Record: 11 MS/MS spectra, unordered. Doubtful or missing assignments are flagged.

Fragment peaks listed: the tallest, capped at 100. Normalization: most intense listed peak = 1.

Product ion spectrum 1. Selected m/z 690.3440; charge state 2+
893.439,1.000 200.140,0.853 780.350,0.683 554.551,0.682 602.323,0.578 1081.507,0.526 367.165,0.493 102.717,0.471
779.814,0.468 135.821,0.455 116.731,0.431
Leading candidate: AGGLTSIANLDGM(diox)K, low
Interpreted peaks: 367.165 (y(3)); 780.350 (y(7)); 893.439 (y(8)); 1081.507 (y(10))

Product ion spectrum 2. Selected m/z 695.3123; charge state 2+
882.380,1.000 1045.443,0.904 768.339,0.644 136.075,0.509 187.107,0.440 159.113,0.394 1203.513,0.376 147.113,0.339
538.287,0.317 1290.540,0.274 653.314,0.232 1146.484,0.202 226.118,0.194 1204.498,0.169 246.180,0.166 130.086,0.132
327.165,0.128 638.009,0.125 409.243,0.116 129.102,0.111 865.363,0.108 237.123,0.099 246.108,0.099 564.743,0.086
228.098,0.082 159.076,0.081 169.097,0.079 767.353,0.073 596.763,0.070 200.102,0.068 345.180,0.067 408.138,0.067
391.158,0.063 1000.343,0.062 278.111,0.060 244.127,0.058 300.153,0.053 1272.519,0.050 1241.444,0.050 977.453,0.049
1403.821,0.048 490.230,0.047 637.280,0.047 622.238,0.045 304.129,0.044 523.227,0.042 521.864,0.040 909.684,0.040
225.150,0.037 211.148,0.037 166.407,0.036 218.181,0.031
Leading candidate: VSGTYNN(deam)DEYVK, low; VSGTYN(deam)NDEYVK, very low
The doubt is over which residue is modified.
Interpreted peaks (best match): 129.102 (y(1)-H2O); 130.086 (y(1)-NH3); 136.075 (imm. Y); 147.113 (y(1)); 159.076 (internal-GT); 159.113 (a(2)); 169.097 (b(2)-H2O); 187.107 (b(2)); 226.118 (b(3)-H2O); 228.098 (internal-SGT-H2O); 244.127 (b(3)); 246.108 (internal-SGT); 246.180 (y(2)); 278.111 (internal-YN); 327.165 (b(4)-H2O); 345.180 (b(4)); 408.138 (internal-DEY); 409.243 (y(3)); 490.230 (b(5)-H2O); 523.227 (y(8)^2+); 538.287 (y(4)); 564.743 (y(9)-H2O^2+); 653.314 (y(5)); 768.339 (y(6)); 865.363 (y(7)-NH3); 882.380 (y(7)); 1045.443 (y(8)); 1146.484 (y(9)); 1203.513 (y(10)); 1272.519 (y(11)-H2O); 1290.540 (y(11))

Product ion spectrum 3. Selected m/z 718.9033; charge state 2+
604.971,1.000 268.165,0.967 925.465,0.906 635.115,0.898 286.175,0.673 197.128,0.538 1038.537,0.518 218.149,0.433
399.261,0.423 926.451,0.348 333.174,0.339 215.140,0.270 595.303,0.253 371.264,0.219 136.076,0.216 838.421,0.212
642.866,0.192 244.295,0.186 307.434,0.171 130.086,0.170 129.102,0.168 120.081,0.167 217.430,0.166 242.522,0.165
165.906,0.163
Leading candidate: ITALLSGSVVYN(deam)AK, high
Mods: deamidation on N12
Chemical formula: C65H109N15O21
Calculated monoisotopic mass: 1435.7922 Da
Intensity explained: 65%
Interpreted peaks: 129.102 (y(1)-H2O); 130.086 (y(1)-NH3); 136.076 (imm. Y); 197.128 (b(2)-H2O); 215.140 (b(2)); 218.149 (y(2)); 268.165 (b(3)-H2O); 286.175 (b(3)); 333.174 (y(3)); 371.264 (a(4)); 399.261 (b(4)); 595.303 (y(5)); 838.421 (y(8)); 925.465 (y(9)); 1038.537 (y(10))

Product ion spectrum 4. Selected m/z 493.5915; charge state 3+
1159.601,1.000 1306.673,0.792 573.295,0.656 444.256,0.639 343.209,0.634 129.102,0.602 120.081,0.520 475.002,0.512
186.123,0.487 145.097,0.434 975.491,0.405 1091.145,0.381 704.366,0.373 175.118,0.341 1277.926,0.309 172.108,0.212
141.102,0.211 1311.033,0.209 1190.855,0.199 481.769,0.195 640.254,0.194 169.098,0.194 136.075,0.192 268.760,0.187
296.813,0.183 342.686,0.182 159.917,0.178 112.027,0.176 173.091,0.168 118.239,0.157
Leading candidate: ATFKTGD(cam)KETPAR, very low; ATFKTGDK(cam)ETPAR, very low; ATFK(cam)TGDKETPAR, very low
The doubt is over which residue is modified.
Interpreted peaks (best match): 120.081 (imm. F); 141.102 (internal-PA-CO); 145.097 (a(2)); 169.098 (internal-PA); 172.108 (y(3)^2+); 173.091 (b(2)); 175.118 (y(1)); 342.686 (y(6)-NH3^2+); 343.209 (y(3)); 444.256 (y(4)); 573.295 (y(5)); 704.366 (y(12)^2+); 1159.601 (y(10)); 1306.673 (y(11))

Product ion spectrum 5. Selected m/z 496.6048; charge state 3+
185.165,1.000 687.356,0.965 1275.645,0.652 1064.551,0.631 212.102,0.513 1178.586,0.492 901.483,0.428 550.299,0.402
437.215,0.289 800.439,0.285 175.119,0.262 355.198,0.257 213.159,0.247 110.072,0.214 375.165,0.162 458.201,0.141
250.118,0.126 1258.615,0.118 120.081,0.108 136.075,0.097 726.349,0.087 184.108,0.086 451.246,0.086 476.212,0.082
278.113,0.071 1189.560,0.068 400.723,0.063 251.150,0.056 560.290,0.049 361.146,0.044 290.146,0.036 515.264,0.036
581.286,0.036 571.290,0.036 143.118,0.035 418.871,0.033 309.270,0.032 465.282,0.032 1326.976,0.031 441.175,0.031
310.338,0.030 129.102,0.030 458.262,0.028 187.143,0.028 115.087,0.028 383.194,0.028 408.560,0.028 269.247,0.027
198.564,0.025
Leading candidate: VLPNYTIHIFDR, high
Mods: none
Chemical formula: C70H106N18O18
Calculated monoisotopic mass: 1486.7932 Da
Intensity explained: 87%
Cleavage: one end was not made by the enzyme
Interpreted peaks: 110.072 (imm. H); 120.081 (imm. F); 136.075 (imm. Y); 175.119 (y(1)); 184.108 (internal-PN-CO); 185.165 (a(2)); 212.102 (internal-PN); 213.159 (b(2)); 250.118 (internal-NY-CO); 251.150 (internal-IH); 278.113 (internal-NY); 290.146 (y(2)); 375.165 (internal-PNY); 400.723 (y(6)^2+); 437.215 (y(3)); 451.246 (y(7)^2+); 465.282 (internal-TIHI); 476.212 (internal-PNYT); 515.264 (internal-YTIH); 550.299 (y(4)); 581.286 (y(9)-NH3^2+); 687.356 (y(5)); 800.439 (y(6)); 901.483 (y(7)); 1064.551 (y(8)); 1178.586 (y(9)); 1258.615 (y(10)-NH3); 1275.645 (y(10))

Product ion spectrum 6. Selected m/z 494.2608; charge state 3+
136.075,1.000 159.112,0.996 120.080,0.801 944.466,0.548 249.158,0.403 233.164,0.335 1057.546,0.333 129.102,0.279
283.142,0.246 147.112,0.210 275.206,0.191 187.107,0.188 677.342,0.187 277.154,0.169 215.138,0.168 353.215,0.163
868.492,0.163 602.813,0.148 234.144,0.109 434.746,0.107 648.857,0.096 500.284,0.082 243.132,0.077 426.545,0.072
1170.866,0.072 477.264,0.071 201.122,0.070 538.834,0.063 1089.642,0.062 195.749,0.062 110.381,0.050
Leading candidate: IYFLN(-nh3)GIEASDKK, medium
Interpreted peaks: 120.080 (imm. F); 129.102 (y(1)-H2O); 136.075 (imm. Y); 147.112 (y(1)); 187.107 (y(3)-NH3^2+); 215.138 (internal-IE-CO); 243.132 (internal-IE); 249.158 (a(2)); 275.206 (y(2)); 277.154 (b(2)); 477.264 (y(4)); 602.813 (y(11)^2+); 677.342 (y(6)); 944.466 (y(9)); 1057.546 (y(10))

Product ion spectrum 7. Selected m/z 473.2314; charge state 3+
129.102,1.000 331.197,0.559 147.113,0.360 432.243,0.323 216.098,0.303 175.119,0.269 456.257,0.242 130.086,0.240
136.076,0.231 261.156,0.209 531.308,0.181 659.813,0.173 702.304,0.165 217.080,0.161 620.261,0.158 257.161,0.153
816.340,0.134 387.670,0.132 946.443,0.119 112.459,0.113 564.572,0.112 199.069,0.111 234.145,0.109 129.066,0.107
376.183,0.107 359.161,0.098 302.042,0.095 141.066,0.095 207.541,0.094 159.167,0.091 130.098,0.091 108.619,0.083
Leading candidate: VN(deam)EKDDNAVTPSK, fairly high
Mods: deamidation on N2
Chemical formula: C58H96N16O25
Calculated monoisotopic mass: 1416.6733 Da
Intensity explained: 52%
Interpreted peaks: 129.102 (y(1)-H2O); 130.086 (y(1)-NH3); 147.113 (y(1)); 234.145 (y(2)); 331.197 (y(3)); 432.243 (y(4)); 531.308 (y(5)); 659.813 (y(12)^2+); 702.304 (b(6)); 816.340 (b(7)); 946.443 (y(9))

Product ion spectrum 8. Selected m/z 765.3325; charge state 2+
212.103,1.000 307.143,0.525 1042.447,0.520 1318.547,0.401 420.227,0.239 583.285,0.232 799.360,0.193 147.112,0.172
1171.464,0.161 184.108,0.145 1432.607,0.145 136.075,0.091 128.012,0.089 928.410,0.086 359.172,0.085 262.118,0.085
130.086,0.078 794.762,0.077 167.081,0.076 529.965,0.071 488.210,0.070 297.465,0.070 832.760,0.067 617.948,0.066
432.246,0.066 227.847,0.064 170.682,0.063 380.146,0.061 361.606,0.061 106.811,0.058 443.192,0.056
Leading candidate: PNFENESEYLC(cam)K, high
Mods: carbamidomethylation on C11
Chemical formula: C66H96N16O24S
Calculated monoisotopic mass: 1528.6504 Da
Intensity explained: 80%
Cleavage: one end was not made by the enzyme
Interpreted peaks: 130.086 (y(1)-NH3); 136.075 (imm. Y); 147.112 (y(1)); 184.108 (a(2)); 212.103 (b(2)); 262.118 (internal-NF); 307.143 (y(2)); 359.172 (b(3)); 380.146 (internal-SEY); 420.227 (y(3)); 488.210 (b(4)); 583.285 (y(4)); 799.360 (y(6)); 928.410 (y(7)); 1042.447 (y(8)); 1318.547 (y(10)); 1432.607 (y(11))

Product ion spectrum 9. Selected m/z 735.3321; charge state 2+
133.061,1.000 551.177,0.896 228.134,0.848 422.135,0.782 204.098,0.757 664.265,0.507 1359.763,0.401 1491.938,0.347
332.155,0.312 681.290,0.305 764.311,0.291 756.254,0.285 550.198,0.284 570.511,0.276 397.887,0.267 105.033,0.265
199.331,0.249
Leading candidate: QYM(ox)EIQTEVQAN, fairly high
Mods: oxidation on M3
Chemical formula: C61H96N16O24S
Calculated monoisotopic mass: 1468.6504 Da
Intensity explained: 71%
Cleavage: one end was not made by the enzyme
Interpreted peaks: 133.061 (y(1)); 204.098 (y(2)); 228.134 (internal-VQ); 332.155 (y(3)); 422.135 (b(3)-NH3); 550.198 (b(4)-H2O); 551.177 (b(4)-NH3); 664.265 (b(5)-NH3); 681.290 (b(5))

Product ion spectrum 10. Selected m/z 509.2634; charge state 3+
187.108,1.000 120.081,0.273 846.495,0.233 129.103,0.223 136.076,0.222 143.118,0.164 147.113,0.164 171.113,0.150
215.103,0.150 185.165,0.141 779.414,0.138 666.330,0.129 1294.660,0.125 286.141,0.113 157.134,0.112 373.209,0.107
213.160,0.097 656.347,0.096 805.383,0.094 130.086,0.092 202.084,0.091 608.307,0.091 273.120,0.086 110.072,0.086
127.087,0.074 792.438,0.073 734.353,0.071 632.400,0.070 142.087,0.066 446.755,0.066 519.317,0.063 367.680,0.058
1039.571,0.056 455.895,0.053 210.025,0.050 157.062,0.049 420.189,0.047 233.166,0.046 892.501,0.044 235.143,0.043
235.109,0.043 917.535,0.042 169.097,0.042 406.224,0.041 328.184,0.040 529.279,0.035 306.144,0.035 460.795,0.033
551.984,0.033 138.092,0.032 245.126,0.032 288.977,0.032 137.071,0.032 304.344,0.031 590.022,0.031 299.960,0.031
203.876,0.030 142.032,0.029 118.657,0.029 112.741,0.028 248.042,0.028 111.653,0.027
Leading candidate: DVNSAFLLHSTGHK, high
Mods: none
Chemical formula: C67H104N20O21
Calculated monoisotopic mass: 1524.7685 Da
Intensity explained: 50%
Interpreted peaks: 110.072 (imm. H); 120.081 (imm. F); 129.103 (y(1)-H2O); 130.086 (y(1)-NH3); 147.113 (y(1)); 187.108 (a(2)); 202.084 (internal-NS); 215.103 (b(2)); 273.120 (internal-NSA); 306.144 (internal-SAF); 420.189 (internal-NSAF); 446.755 (y(8)^2+); 529.279 (y(5)); 656.347 (y(12)^2+); 666.330 (y(6)); 779.414 (y(7)); 892.501 (y(8)); 1039.571 (y(9)); 1294.660 (y(12)-NH3)

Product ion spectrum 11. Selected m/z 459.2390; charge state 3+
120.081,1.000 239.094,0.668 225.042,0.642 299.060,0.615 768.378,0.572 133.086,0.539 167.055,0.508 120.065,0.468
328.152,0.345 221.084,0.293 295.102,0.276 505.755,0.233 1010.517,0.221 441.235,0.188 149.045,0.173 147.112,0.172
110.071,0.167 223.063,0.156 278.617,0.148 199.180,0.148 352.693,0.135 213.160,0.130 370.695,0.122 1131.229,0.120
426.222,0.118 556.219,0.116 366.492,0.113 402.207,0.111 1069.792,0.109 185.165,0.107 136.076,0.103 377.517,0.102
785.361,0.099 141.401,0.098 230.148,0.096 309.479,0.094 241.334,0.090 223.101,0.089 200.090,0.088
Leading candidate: RDHM(ox)VLLEFVT, high
Mods: oxidation on M4
Chemical formula: C61H98N16O18S
Calculated monoisotopic mass: 1374.6966 Da
Intensity explained: 35%
Cleavage: one end was not made by the enzyme
Interpreted peaks: 110.071 (imm. H); 120.065 (y(1)); 120.081 (imm. F); 278.617 (b(4)^2+); 328.152 (b(5)^2+); 441.235 (b(7)^2+); 505.755 (b(8)^2+); 768.378 (b(6)); 1010.517 (b(8))

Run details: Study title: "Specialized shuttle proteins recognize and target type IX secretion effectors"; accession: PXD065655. The biological material was derived from Flavobacterium johnsoniae. The enzyme used for digestion was trypsin. Acquired on Q Exactive Plus. Note that fragments of known charge are reported as if singly charged.